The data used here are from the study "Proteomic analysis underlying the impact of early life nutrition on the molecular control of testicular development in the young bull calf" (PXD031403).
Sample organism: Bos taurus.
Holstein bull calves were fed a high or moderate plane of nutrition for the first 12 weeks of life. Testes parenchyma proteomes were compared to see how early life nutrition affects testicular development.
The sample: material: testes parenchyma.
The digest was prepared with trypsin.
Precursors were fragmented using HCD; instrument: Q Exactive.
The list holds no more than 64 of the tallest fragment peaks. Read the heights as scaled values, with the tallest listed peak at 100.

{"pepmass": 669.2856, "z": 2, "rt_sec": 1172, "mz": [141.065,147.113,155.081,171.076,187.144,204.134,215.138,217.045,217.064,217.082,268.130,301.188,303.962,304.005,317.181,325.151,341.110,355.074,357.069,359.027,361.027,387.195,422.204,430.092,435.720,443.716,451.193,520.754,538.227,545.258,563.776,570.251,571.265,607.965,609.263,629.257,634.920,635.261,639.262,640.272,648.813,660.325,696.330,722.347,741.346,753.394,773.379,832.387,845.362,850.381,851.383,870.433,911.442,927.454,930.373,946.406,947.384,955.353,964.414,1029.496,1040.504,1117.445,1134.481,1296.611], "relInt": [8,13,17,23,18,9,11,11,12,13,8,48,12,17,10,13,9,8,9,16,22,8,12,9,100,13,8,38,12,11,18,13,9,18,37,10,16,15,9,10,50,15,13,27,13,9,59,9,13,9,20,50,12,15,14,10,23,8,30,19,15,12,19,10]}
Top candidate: EDNQEIASM(+15.99)ER
Estimated confidence: high, 90%
Formula: C51H84N16O24S
Precursor error: +0.1 ppm
Intensity explained: 13%
Bond coverage: 5 of 10
Protein match: Intraflagellar transport 74 (IFT74, A0AAA9TKX2)
Protein positions: 314-324
Taxon: Bos taurus
Measured neutral mass: 1336.557 Da
Residues the ladder does not order: E1-Q4, M9-R11
Assignments: 217.082 [a2], 341.110 [b3-H2O], 387.195 [y3-CH4SO], 451.193 [y3], 538.227 [y4], 609.263 [y5], 722.347 [y6], 851.383 [y7], 1029.496 [y9-CH4SO]